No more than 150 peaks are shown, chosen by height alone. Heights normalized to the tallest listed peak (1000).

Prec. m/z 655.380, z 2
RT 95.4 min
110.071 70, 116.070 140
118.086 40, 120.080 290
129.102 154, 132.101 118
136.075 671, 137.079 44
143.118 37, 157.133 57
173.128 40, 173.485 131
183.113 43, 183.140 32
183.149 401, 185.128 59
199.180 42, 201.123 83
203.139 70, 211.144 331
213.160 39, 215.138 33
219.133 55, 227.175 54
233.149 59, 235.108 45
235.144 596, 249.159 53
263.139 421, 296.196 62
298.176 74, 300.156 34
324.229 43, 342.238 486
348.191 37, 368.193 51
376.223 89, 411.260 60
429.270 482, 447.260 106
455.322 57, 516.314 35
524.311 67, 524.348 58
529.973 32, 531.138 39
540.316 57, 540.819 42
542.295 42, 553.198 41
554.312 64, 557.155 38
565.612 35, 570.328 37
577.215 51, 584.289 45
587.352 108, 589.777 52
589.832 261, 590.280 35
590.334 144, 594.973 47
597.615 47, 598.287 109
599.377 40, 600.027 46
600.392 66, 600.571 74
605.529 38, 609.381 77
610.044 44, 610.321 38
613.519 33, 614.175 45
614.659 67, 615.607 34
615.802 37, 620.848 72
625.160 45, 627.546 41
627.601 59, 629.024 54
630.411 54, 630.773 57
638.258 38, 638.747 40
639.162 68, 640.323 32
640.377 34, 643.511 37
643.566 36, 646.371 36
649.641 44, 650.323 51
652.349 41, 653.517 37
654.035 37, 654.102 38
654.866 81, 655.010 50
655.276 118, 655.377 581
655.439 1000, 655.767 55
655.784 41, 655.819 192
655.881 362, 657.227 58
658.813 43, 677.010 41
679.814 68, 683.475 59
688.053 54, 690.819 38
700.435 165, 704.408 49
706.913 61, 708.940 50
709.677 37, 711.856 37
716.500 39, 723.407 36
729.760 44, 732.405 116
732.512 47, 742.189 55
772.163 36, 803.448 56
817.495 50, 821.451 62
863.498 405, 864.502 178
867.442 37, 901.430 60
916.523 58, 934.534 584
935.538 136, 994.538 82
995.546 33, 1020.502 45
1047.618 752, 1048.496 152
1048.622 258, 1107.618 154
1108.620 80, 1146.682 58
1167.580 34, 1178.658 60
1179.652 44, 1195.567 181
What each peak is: 132.10 is y1 +L; 203.14 is y2 +A; 587.35 is y5 +RDL; 700.44 is y6 +I; 863.50 is y7 +Y; 934.53 is y8 +A; 1047.62 is y9 +I; 524.31 is y9^2; 1146.68 is y10 +V; 263.14 is b2 +YV; 376.22 is b3 +I; 447.26 is b4 +A; 610.32 is b5 +Y; 723.41 is b6 +I; 994.54 is b8 +RD; 1107.62 is b9 +L; 554.31 is b9^2; 1178.66 is b10 +A; 589.83 is b10^2; 185.13 is y2-H2O; 570.33 is y5-NH3; 916.52 is y8-H2O; 235.14 is a2; 646.37 is precursor-H2O^2; 655.38 is precursor^2; 213.16 is int. VI; 235.11 is int. AY; 300.16 is int. DLA; 348.19 is int. IAY; 136.08 is imm. Y; 137.08 is imm. Y M+1; 590.33 is b10^2 M+1; 864.50 is y7 M+1; 935.54 is y8 M+1; 995.55 is b8 M+1; 1048.62 is y9 M+1; 1108.62 is b9 M+1; 1179.65 is b10 M+1
Peptide candidates: {"YVIAYIRDLAL": "almost certain, 99%"}
Mods: none
Elemental formula: C63H100N14O16
Calculated monoisotopic mass: 1308.7442 Da
Explained intensity: 42%
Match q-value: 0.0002
Protein's organism: Homo sapiens

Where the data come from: Biological source: Homo sapiens. Conditions of this sample: run type: fraction series; strain: SK-N-MC expressing HLA-A*02:01; material: cells; health: Ewing sarcoma; treatment: interferon gamma; dose: 100 IU/mL; time: 24 h; extract: HLA class I peptides (bb7.2 immunoprecipitation); fraction: 1. No protease was used to prepare these peptides. Fragmentation by HCD; spectra measured on Orbitrap Fusion.